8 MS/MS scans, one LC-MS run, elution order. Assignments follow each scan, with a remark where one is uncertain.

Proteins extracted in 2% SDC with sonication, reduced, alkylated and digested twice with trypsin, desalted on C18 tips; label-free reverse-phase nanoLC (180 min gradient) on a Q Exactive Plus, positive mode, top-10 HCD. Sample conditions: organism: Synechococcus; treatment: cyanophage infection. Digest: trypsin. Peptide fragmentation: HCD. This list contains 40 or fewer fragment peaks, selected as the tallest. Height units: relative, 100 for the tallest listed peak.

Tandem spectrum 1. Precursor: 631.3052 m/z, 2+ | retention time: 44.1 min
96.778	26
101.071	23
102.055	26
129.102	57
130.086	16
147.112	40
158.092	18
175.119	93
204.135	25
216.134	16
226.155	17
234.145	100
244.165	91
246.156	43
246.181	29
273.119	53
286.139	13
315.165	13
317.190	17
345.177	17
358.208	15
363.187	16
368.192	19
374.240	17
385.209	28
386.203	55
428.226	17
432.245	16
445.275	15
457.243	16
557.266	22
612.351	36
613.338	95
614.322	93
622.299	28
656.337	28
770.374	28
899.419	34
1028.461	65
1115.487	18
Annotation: imm E at 102.055, y1-H2O at 129.102, y1-NH3 at 130.086, y1 at 147.112, y2-H2O at 216.134, y2 at 234.145, y3-H2O at 345.177, y3 at 363.187, b3 at 428.226, b4 at 557.266, precursor-H2O++ at 622.299, b5 at 656.337, b6 at 770.374, b7 at 899.419, b8 at 1028.461, b9 at 1115.487
Proposed sequence: [Carbamidomethyl]-RVDEVNEESK
Confidence: 50%
Competing matches: RVD[Carbamidomethyl]EVNEESK (20%)

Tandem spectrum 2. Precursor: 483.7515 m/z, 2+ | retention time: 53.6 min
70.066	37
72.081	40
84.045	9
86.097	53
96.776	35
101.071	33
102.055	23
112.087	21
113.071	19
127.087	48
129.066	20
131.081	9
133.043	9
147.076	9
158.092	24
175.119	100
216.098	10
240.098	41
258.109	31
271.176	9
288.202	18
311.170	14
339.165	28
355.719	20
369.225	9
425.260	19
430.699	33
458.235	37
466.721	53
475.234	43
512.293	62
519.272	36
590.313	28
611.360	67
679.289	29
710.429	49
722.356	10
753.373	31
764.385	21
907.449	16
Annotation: imm L/I at 86.097, imm R-NH3 at 112.087, imm C(cam) at 133.043, y1-NH3 at 158.092, y1 at 175.119, y2-NH3 at 271.176, y2 at 288.202, precursor-NH3++ at 475.234, b4 at 519.272, y5 at 590.313, b5 at 679.289, y6 at 753.373
Proposed sequence: [Carbamidomethyl]-RYAAC[Carbamidomethyl]IR
Confidence: 90%
Explained intensity: 33%

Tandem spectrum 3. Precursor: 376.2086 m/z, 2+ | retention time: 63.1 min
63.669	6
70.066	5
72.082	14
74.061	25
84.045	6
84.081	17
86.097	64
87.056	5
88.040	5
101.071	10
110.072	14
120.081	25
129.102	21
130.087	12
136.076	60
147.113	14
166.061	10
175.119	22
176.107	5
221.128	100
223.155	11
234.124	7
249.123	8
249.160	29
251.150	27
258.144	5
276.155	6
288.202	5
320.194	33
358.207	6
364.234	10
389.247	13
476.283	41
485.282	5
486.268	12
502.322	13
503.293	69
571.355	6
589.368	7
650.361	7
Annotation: imm V at 72.082, a1 at 74.061, imm F at 120.081, a2 at 221.128, b2 at 249.123, int(GTV) at 258.144, y2 at 288.202, y3 at 389.247, y5-H2O at 485.282, y5-NH3 at 486.268, y5 at 503.293, y6 at 650.361
Proposed sequence: TFGGTVR[Methyl]
Confidence: 30%

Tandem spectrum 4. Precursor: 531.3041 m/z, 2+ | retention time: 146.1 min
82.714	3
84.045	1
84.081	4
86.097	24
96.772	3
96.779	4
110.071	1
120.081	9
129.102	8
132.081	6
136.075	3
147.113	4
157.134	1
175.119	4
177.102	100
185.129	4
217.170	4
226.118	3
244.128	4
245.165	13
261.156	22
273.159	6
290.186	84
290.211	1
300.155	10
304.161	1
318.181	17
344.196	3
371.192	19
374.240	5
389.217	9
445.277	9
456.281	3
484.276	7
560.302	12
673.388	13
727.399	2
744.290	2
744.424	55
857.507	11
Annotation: imm Q-NH3 at 84.045, imm K-NH3 at 84.081, imm L/I at 86.097, imm F at 120.081, y1-H2O at 129.102, y1 at 147.113, int(LA-CO) at 157.134, a1 at 177.102, int(LA) at 185.129, a2 at 290.186, int(AID) at 300.155, b2 at 318.181, int(AIDA) at 371.192, y3 at 374.240, b3 at 389.217, y4 at 445.277, y5 at 560.302, y6 at 673.388, y7-NH3 at 727.399, y7 at 744.424, y8 at 857.507
Proposed sequence: [Carbamidomethyl]-FLAIDAVQK
Confidence: 80%

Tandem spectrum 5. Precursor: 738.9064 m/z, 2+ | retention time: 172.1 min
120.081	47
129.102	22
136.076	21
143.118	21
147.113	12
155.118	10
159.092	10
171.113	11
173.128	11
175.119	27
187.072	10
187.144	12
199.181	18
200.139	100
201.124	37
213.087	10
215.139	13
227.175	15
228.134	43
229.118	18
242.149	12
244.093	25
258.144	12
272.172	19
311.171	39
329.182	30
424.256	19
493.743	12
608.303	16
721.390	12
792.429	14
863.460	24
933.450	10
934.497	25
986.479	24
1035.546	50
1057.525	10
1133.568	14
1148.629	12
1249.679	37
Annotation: y1-H2O at 129.102, y1 at 147.113, imm W at 159.092, int(IS-CO) at 173.128, int(IT-CO) at 187.144, a2 at 200.139, int(IS) at 201.124, int(IT) at 215.139, b2 at 228.134, b3-H2O at 311.171, b3 at 329.182, b4-H2O at 424.256, y5 at 608.303, y6 at 721.390, y7 at 792.429, y8 at 863.460, y9 at 934.497, y10 at 1035.546, y11 at 1148.629, y12 at 1249.679
Proposed sequence: [Carbamidomethyl]-GITITAAAISTSWK
Confidence: 60%

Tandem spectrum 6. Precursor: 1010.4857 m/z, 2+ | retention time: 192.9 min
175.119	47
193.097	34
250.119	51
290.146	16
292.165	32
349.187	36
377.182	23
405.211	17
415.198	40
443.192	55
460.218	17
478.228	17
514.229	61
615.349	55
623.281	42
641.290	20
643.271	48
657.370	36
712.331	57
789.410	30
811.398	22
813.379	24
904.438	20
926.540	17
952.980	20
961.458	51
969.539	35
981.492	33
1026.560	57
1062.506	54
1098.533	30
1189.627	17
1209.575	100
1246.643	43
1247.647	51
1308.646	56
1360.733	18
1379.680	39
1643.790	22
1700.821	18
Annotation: y1 at 175.119, y2 at 290.146, y7 at 789.410, y8 at 904.438, y9 at 961.458, b10-H2O at 1098.533, y16 at 1700.821
Proposed sequence: RYVTYASFAGDASVLEDR
Confidence: 75%

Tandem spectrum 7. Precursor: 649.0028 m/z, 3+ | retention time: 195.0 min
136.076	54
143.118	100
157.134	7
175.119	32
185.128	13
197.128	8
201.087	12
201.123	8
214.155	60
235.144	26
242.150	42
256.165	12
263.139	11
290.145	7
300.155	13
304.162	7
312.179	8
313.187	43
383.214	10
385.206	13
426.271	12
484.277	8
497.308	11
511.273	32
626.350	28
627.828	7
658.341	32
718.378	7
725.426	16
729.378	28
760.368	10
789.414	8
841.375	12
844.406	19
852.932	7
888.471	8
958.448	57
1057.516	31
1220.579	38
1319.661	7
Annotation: imm Y at 136.076, a1 at 143.118, int(AL-CO) at 157.134, y1 at 175.119, int(AL) at 185.128, int(AE) at 201.087, a2 at 214.155, int(VY-CO) at 235.144, b2 at 242.150, int(AAL) at 256.165, int(VY) at 263.139, int(AEV) at 300.155, y2 at 312.179, b3 at 313.187, y3 at 383.214, int(ALAE) at 385.206, b4 at 426.271, b5 at 497.308, y5 at 511.273, b6 at 626.350, y6 at 658.341, y7 at 729.378, y14++ at 760.368, y8 at 844.406, y9 at 958.448, y10 at 1057.516, y11 at 1220.579
Proposed sequence: [Carbamidomethyl]-LAALAEVYVNDAFGAAHR
Confidence: 75%

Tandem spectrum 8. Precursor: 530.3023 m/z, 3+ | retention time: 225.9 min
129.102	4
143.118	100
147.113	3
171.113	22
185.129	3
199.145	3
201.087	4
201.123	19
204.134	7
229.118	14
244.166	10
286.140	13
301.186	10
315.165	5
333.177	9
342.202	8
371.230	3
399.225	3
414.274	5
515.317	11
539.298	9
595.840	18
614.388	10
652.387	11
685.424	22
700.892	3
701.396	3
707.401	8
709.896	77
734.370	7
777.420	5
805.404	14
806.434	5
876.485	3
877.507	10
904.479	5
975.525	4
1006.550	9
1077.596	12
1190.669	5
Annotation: y1-H2O at 129.102, a2 at 143.118, y1 at 147.113, b2 at 171.113, int(LA) at 185.129, int(VT) at 201.123, int(ID) at 229.118, y2 at 244.166, b3 at 286.140, y3 at 301.186, int(IDI) at 342.202, a4 at 371.230, b4 at 399.225, y4 at 414.274, y5 at 515.317, y11++ at 539.298, y12++ at 595.840, y6 at 614.388, y13++ at 652.387, y7 at 685.424, y14-H2O++ at 700.892, y14-NH3++ at 701.396, y14++ at 709.896, b7 at 734.370, b8 at 805.404, a9 at 876.485, b9 at 904.479, b10 at 975.525, y10 at 1006.550, y11 at 1077.596, y12 at 1190.669
Proposed sequence: GIDILAEAVAVTLGPK with a sodium ion in place of a proton (+21.982 Da) (unlocalised)
Confidence: 90%